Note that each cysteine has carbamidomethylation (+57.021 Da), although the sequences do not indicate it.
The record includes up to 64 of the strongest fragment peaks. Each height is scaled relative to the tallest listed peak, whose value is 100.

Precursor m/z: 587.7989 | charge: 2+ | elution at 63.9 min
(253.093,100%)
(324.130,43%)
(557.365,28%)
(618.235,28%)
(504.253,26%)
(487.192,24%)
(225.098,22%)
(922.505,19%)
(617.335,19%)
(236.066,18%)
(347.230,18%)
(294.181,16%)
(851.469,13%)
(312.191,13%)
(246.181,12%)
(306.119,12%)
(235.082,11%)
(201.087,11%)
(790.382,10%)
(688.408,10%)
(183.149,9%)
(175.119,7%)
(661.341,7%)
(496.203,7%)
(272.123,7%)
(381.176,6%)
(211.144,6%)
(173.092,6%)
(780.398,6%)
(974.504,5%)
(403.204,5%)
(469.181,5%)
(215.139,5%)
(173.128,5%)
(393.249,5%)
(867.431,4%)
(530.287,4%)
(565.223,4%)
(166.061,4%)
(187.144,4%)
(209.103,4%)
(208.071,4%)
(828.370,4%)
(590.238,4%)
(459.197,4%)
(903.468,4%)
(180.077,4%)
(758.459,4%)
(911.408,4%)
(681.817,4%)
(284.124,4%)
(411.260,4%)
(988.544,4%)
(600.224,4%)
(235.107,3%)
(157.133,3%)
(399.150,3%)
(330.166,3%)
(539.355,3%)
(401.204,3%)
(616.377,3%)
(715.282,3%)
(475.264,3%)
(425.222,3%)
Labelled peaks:
183.15,PI-CO internal
209.10,HA internal
211.14,PI internal
225.10,a2
235.08,b2-H2O
235.11,AY internal
246.18,y2
253.09,b2
294.18,PIT-H2O internal
306.12,b3-H2O
312.19,PIT internal
324.13,b3
347.23,y3
411.26,PITV internal
459.20,a4
469.18,b4-H2O
487.19,b4
530.29,y9++
539.36,y5-H2O
557.37,y5
590.24,a5
600.22,b5-H2O
618.24,b5
688.41,y6
715.28,b6
828.37,b7
851.47,y7
911.41,b8-H2O
922.51,y8
First choice: DHAYMPITVK
Posterior probability: 0.99
Mass error: -1.7 ppm
Protein: Cytochrome c oxidase subunit 2 (ctaC, Q5LNX7)
Likely interfering peptide: ITDAPPADDSYITNNR [z=3] - y1 175.12, b2 215.14, b3 330.17, b4 401.20, y3 403.20, y4 504.25, y5 617.34, y6 780.40, y7 867.43

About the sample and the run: Species listed for the study: Alteromonas macleodii and Ruegeria pomeroyi DSS-3. The sample: strain: DSS-3; material: cells; medium: glucose + acetate. The peptides come from proteins digested with trypsin. Instrument of acquisition: Orbitrap Fusion.